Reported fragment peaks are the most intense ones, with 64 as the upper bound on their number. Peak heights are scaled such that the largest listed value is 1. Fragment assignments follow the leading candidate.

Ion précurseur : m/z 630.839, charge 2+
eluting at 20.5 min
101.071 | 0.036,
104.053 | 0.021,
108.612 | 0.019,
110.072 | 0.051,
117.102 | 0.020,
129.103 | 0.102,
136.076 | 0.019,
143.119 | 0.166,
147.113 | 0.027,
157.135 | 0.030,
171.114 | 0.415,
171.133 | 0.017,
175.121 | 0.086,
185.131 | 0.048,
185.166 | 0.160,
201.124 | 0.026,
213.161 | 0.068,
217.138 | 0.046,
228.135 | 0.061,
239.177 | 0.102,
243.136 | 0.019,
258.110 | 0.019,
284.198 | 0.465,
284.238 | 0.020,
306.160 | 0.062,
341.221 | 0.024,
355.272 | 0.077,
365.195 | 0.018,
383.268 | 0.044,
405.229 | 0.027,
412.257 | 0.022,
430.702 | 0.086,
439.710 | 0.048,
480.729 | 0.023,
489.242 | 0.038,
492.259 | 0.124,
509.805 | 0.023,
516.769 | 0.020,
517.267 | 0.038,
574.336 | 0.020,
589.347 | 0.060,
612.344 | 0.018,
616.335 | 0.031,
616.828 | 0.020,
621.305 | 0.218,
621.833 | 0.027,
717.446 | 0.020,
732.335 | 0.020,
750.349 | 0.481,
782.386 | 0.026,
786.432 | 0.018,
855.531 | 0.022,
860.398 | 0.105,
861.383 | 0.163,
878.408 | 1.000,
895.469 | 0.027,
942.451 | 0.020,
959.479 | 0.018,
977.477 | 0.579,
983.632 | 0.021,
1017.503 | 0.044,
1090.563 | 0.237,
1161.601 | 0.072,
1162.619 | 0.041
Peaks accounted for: 175.121: y1, 306.160: y2, 405.229: y3, 492.259: y4, 621.305: y5, 750.349: y6, 878.408: y7, 439.710: y7²⁺, 977.477: y8, 489.242: y8²⁺, 1090.563: y9, 1161.601: y10, 171.114: b2, 284.198: b3, 383.268: b4, 732.335: y6-H2O, 860.398: y7-H2O, 861.383: y7-NH3, 430.702: y7-H2O²⁺, 480.729: y8-NH3²⁺, 143.119: a2, 355.272: a4, 621.833: p-H2O²⁺, 157.135: internal AL-CO, 185.131: internal AL, 185.166: internal LV-CO, 213.161: internal LV, 228.135: internal VQ, 258.110: internal QE, 341.221: internal LVQ, 412.257: internal ALVQ, 101.071: imm. Q, 104.053: imm. M
Top candidate: VALVQEESVMR
Estimated confidence: very strong
Backbone bonds with an ion: 10 of 10 | Organism: Acididesulfobacillus acetoxydans | Order taken from the database: none

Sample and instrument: Sample: Acididesulfobacillus acetoxydans. Sample conditions: strain: DSM 29876; material: cells; medium: anoxic basal medium with glycerol and yeast extract; time: mid-exponential phase; treatment: nitrate as electron acceptor (20 mM nitrate). Digestion protease: trypsin. Note that the data were acquired on Orbitrap Exploris 480 with HCD fragmentation.